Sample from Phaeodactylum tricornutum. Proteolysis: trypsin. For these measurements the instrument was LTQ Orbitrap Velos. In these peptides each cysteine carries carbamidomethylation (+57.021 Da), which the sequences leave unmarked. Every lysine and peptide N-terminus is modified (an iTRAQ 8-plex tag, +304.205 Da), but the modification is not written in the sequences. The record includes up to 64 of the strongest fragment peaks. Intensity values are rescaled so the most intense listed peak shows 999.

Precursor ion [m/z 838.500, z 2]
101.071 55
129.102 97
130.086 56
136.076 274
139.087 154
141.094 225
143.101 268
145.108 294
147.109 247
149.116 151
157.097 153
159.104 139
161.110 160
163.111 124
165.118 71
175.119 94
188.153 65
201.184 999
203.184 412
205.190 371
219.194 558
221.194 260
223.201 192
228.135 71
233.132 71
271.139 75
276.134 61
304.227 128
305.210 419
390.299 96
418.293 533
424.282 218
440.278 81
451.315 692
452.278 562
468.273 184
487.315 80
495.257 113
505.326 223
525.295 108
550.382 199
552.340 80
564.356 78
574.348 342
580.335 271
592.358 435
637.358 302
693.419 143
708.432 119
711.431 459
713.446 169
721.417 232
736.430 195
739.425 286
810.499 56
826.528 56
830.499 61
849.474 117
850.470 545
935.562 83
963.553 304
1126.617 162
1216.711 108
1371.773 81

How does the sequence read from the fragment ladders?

Precursor m/z = 838.500, charge = 2+, neutral mass = 1674.985 Da.

y series, read from the C-terminus, beginning at water plus a proton (19.018):
y1 451.315: +432.297 = K(+304.21)
y2 550.382: +99.067 = V
y3 713.446: +163.064 = Y
y4 826.528: +113.082 = L/I
Delta (MH+ - last y): 849.46 = a gap, not read here

b-ion series, N-terminus onward, starting at 1.007 (a proton):
b1 452.278: +451.271 = F with the terminal +304.21
b2 580.335: +128.057 = Q
b3 637.358: +57.023 = G
b4 736.430: +99.072 = V
b5 850.470: +114.040 = N
b6 963.553: +113.083 = L/I
b7 1126.617: +163.064 = Y
Step from the final b ion to the whole peptide (MH+ - H2O): 531.37 = tentatively K(+304.21) + V, order unknown

Assigned peptide FQGVNLYVK, theoretical mass 1674.992 Da. The steps do not tell L from I, so the letters chosen there are not shown by the ladders.

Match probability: 99%
Marked peaks:
| m/z | ion |
|---|---|
| 451.315 | y_1 |
| 550.382 | y_2 |
| 713.446 | y_3 |
| 826.528 | y_4 |
| 452.278 | b_1 |
| 580.335 | b_2 |
| 637.358 | b_3 |
| 736.430 | b_4 |
| 850.470 | b_5 |
| 963.553 | b_6 |
| 1126.617 | b_7 |
| 424.282 | a_1 |
| 552.340 | a_2 |
| 708.432 | a_4 |
| 935.562 | a_6 |
| 271.139 | internal GVN |
| 101.071 | imm Q |
| 136.076 | imm Y |
| 305.210 | cleaved tag |